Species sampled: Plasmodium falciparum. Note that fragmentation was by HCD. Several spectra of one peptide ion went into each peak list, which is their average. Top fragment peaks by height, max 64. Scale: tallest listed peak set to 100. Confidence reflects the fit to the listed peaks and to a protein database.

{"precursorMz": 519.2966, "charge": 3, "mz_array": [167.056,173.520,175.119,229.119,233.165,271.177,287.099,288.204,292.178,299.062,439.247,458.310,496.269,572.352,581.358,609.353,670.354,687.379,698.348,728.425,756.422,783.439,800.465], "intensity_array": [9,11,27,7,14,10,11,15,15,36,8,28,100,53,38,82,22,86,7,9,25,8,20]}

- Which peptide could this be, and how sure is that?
  1. (itraq4)-FFGIFIDNGLLR	0.99

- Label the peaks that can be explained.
  b3 496.27, y6 687.38, b4 609.35, y5 572.35, a4 581.36, y4 458.31, y1 175.12, b5 756.42, y6-NH3 670.35, y7 800.47, b1 292.18, y2 288.20, internal DNG 287.10, y2-NH3 271.18, a5 728.43, y7-NH3 783.44, b2 439.25, internal ID 229.12

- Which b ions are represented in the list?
  b1, b2, b3, b4 and b5.

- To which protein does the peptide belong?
  GMP synthase [glutamine-hydrolyzing] (GMPS, Q8IJR9), residues 282 to 293.